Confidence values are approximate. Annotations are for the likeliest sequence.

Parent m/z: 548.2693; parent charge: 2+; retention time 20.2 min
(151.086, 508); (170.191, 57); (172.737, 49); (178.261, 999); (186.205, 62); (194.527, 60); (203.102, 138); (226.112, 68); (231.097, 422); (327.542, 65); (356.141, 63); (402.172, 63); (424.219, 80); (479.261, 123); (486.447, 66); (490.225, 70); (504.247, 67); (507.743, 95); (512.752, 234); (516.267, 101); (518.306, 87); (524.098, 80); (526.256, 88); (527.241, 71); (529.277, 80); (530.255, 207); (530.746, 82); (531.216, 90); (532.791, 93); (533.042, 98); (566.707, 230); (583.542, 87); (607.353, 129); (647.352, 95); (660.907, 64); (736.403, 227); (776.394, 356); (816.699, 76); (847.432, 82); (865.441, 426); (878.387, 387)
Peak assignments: 203.102 [a2+], 231.097 [b2+], 424.219 [y7-H2O++], 479.261 [y4+], 518.306 [internal-KNFK], 607.353 [y5+], 736.403 [y6+], 847.432 [y7-H2O+], 865.441 [y7+], 878.387 [b7+]
Best hit: TEEEKNFKA, probability 0.99
Modified residues: none; Elemental formula: C47H74N12O18; Intensity explained: 32%; Cleavages seen: 5 of 8; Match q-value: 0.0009; Source protein: Large ribosomal subunit protein eL13 (RPL13, P26373); Organism: Homo sapiens; Measured neutral mass: 1094.524 Da; Order not shown by the fragments: T1-E2, N6-F7, K8-A9

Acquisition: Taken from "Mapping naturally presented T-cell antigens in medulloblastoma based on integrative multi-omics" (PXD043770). Species sampled: Homo sapiens. Enzyme: none (no digestion step). Acquisition: CID on Orbitrap Fusion Lumos.